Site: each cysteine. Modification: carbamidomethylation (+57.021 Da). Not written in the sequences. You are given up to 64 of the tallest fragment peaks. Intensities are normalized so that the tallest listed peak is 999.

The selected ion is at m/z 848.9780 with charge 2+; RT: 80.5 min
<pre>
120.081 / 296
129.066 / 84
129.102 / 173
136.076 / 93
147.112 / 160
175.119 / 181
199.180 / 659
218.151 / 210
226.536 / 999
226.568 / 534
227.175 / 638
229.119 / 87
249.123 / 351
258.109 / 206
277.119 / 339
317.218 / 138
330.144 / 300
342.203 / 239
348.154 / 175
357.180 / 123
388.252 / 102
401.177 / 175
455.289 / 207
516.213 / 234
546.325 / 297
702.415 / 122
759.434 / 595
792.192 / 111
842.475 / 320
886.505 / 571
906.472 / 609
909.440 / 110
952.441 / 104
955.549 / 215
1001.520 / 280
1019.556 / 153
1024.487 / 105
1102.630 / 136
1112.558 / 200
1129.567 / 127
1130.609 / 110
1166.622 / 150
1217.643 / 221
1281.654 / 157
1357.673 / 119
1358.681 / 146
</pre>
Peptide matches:
  LILDLQDPSQLTNVK, 99%
Calculated mass: 1695.9407 Da
Error: +0.4 ppm
Share of listed intensity explained: 31%
Bonds covered: 8 of 14
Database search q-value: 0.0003
Protein match: Rho GDP-dissociation inhibitor (FOMPIDRAFT_1022692, S8EHP0)
Residues the ladder does not order: P8-S9, Q10-V14
Assignments:
129.102: y1-H2O
147.112: y1
199.180: a2
227.175: b2
342.203: internal ILD
455.289: b4
702.415: y6
886.505: y8
1001.520: y9
1112.558: y10-NH3
1129.567: y10
1357.673: y12
1358.681: y12 isotope

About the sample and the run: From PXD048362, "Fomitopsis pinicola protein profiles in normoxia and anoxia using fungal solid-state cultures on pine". The specimen is from Fomitopsis pinicola. Proteins were proteolysed with trypsin. For these measurements the instrument was Orbitrap Exploris 480.